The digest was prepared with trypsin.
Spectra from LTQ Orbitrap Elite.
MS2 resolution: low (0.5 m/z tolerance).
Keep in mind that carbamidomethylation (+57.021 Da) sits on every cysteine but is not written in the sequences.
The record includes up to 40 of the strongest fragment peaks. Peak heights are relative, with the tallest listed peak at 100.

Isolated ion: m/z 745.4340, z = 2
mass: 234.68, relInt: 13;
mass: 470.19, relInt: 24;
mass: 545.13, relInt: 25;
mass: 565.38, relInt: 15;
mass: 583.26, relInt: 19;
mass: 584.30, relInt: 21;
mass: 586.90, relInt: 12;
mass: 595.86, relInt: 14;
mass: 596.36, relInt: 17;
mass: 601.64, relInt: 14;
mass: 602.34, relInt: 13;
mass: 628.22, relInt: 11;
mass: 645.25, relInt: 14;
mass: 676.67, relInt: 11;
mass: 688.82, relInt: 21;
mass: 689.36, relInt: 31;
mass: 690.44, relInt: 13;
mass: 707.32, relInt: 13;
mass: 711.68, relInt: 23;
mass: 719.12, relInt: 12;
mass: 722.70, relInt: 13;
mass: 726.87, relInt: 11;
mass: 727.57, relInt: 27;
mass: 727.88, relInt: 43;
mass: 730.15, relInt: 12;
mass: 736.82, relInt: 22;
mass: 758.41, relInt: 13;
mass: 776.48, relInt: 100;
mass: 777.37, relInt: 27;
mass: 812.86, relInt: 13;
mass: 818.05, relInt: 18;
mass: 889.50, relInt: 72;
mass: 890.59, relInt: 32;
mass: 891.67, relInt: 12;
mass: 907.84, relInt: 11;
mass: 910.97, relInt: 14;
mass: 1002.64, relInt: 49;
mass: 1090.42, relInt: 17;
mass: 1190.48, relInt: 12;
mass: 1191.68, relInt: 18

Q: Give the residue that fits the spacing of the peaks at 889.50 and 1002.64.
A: Subtraction gives 113.14, which matches the residue mass of leucine or isoleucine (L/I) (113.08).

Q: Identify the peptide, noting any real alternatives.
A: ISVTSLISASAQGKK
Assignment confidence: confident

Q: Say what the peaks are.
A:
689.36  y7
776.48  y8
889.50  y9
1002.64  y10
595.86  y12^2
586.90  y12-H2O^2
690.44  y7 M+1
777.37  y8 M+1
890.59  y9 M+1

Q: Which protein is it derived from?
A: USG-1 protein (usg, P08390), residues 153 to 167.